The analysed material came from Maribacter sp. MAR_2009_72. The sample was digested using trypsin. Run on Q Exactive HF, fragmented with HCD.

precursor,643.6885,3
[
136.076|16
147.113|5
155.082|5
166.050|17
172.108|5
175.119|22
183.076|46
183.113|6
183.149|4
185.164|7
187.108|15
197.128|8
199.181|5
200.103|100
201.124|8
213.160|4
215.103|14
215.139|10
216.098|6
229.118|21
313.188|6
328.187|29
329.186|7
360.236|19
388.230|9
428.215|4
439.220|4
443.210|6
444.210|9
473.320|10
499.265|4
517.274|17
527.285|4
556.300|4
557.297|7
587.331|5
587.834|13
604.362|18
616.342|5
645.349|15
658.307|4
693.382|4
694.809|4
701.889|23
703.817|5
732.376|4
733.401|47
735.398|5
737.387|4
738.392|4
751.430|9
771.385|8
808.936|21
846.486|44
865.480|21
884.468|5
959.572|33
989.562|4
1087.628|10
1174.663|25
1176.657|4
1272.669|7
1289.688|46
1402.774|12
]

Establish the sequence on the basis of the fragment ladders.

From precursor m/z 643.6885 and charge 3+, the neutral mass comes to 1928.044 Da.

Series: y; read from: C-terminus; start: water plus a proton (19.018):
y1 175.119: +156.101 = R
y3 360.236: +185.117 = perhaps G + K (order unknown)
y4 473.320: +113.084 = L/I
y5 604.362: +131.042 = M
y6 733.401: +129.039 = E
y7 846.486: +113.085 = L/I
y8 959.572: +113.086 = L/I
y9 1087.628: +128.056 = Q
y10 1174.663: +87.035 = S
y11 1289.688: +115.025 = D
y12 1402.774: +113.086 = L/I
From the last y ion to the intact peptide (MH+): 526.28 = an open gap

Beginning at a proton (1.007), read the b ions from the N-terminus:
b2 200.103: +199.096 = perhaps A + Q (order unknown)
b3 313.188: +113.085 = L/I
b4 428.215: +115.027 = D
b5 527.285: +99.070 = V

What the steps support is [gap 199.096]LDVLDSQLLEML[gap 185.117]R; they leave the rest open. Each L may be isoleucine.

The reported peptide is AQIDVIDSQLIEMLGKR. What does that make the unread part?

The gap of 199.096 is AQ, calculated 199.096.
The gap of 185.117 is GK, calculated 185.116.
The peptide's calculated mass is 1928.040 Da.

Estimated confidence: 0.99
Interpreted peaks: 175.119 -> y1 | 360.236 -> y3 | 473.320 -> y4 | 604.362 -> y5 | 733.401 -> y6 | 846.486 -> y7 | 959.572 -> y8 | 1087.628 -> y9 | 1174.663 -> y10 | 587.834 -> y10^2 | 1289.688 -> y11 | 645.349 -> y11^2 | 1402.774 -> y12 | 701.889 -> y12^2 | 751.430 -> y13^2 | 808.936 -> y14^2 | 865.480 -> y15^2 | 200.103 -> b2 | 313.188 -> b3 | 428.215 -> b4 | 527.285 -> b5 | 587.331 -> y5-NH3 | 1272.669 -> y11-NH3 | 693.382 -> y12-NH3^2 | 183.076 -> b2-NH3 | 737.387 -> b7-H2O | 172.108 -> a2 | 185.164 -> int(VI-CO) | 187.108 -> int(DV-CO) | 201.124 -> int(ID-CO) | 213.160 -> int(VI) | 215.103 -> int(DV) | 216.098 -> int(SQ) | 229.118 -> int(ID) | 328.187 -> int(IDV) | 444.210 -> int(IDSQ)